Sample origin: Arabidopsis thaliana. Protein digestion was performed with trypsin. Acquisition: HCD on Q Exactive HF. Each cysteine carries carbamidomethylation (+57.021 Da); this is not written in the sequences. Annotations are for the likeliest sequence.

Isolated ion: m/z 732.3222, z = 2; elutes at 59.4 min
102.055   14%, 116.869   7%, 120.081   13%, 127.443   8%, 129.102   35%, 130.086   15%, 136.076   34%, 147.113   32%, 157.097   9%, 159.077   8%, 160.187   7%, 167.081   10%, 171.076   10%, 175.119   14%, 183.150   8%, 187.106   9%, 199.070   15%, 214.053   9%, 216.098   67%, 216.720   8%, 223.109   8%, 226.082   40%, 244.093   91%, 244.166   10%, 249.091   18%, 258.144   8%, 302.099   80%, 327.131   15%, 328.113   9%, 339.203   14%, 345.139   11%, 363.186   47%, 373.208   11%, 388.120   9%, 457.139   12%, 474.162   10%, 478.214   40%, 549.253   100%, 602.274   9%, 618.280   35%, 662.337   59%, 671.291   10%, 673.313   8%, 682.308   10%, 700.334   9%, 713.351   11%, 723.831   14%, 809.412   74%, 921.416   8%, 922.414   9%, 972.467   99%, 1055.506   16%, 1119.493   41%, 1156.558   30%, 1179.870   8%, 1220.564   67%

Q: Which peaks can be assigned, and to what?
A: 147.11 [y1 +K]; 363.19 [y3 +SE]; 478.21 [y4 +D]; 549.25 [y5 +A]; 662.34 [y6 +I]; 809.41 [y7 +F]; 972.47 [y8 +Y]; 1119.49 [y9 +M[+15.9949]]; 1220.56 [y10 +T]; 244.09 [b2 +NE]; 345.14 [b3 +T]; 129.10 [y1-18]; 130.09 [y1-17]; 258.14 [y2-18]; 1055.51 [y9-64]; 1156.56 [y10-64]; 602.27 [y10-17(2+)]; 226.08 [b2-18]; 327.13 [b3-18]; 328.11 [b3-17]; 474.16 [b4-18]; 216.10 [a2]; 249.09 [int. TM[+15.9949]]; 102.06 [immonium E]; 120.08 [immonium F]; 136.08 [immonium Y]

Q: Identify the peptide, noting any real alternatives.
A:
- NETM[+15.9949]YFIADSEK | 99%